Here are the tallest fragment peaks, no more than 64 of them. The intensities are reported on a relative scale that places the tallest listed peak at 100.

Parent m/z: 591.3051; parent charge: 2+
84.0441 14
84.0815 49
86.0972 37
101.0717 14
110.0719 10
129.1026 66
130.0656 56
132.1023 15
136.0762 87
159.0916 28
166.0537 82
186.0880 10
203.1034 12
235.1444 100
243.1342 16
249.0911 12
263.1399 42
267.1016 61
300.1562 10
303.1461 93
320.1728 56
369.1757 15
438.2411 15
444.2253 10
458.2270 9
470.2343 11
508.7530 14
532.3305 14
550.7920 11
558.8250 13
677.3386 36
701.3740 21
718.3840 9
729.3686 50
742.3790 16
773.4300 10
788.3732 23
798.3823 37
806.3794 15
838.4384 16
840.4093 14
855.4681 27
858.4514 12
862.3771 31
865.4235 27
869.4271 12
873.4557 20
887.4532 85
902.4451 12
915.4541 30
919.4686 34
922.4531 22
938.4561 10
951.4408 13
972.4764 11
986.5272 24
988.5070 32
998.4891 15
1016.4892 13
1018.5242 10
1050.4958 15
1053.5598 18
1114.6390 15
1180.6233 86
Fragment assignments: {"y1": 132.1023, "y7": 806.3794, "y8": 919.4686, "b2": 263.1399, "b4": 532.3305, "b6": 718.3840, "b7": 865.4235, "b8": 922.4531, "b9": 1050.4958, "y2-17": 243.1342, "y3-17": 300.1562, "y7-18": 788.3732, "y8-64": 855.4681, "y8-17": 902.4451, "b6-17": 701.3740, "b8-64": 858.4514, "a2": 235.1444, "imm E-18": 84.0441, "imm L/I": 86.0972, "imm Q": 101.0717, "imm Y": 136.0762}
Best hit: VYIREGM(ox)GQL
ID confidence: 99%
Modifications: oxidation on M7
Formula: C51H84N14O16S
Calculated mass: 1180.5910 Da
Explained intensity: 31%
Bond coverage: 7 of 9
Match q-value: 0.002
Protein match: Pygopus homolog 2 (PYGO2, Q9BRQ0)
Protein positions: 391-400
Observed mass: 1180.596 Da
Stretches of unproven order: V1-Y2, E5-G6

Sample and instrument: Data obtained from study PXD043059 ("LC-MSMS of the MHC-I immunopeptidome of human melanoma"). The sample was obtained from Homo sapiens. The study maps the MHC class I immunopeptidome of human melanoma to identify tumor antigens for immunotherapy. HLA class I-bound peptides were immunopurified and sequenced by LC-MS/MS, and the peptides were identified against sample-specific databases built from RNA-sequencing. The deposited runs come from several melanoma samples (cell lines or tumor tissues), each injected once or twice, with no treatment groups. Experimental condition: extract: MHC class I immunoprecipitated peptides. No protease digestion was performed before the peptides were measured. Which instrument? orbitrap.